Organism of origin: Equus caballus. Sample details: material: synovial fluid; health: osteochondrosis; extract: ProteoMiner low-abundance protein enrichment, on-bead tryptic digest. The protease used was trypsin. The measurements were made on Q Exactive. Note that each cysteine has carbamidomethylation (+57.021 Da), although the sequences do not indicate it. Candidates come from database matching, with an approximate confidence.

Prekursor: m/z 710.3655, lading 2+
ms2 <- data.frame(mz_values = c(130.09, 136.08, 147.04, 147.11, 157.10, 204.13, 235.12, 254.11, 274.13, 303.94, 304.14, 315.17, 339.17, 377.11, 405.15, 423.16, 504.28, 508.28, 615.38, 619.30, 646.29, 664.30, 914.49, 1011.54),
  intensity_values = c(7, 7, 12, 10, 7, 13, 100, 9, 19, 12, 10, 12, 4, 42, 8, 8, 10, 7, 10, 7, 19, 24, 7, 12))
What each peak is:
y1 147.11
y2 204.13
y5 504.28
y6 619.30
y9 914.49
y10 1011.54
b2 235.12
y1-17 130.09
y3-17 315.17
b3-18 304.14
int(PPVVD) 508.28
Suggested sequence: HPSSPPVVDTAQGK - 0.99
Modified residues: none | Formula: C61H98N18O21 | Theoretical neutral mass: 1418.7154 Da | Explained intensity: 52% | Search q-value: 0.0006 | Specificity: one end was not made by the enzyme | Stretches of unproven order: H1-P2, P6-V8, T10-Q12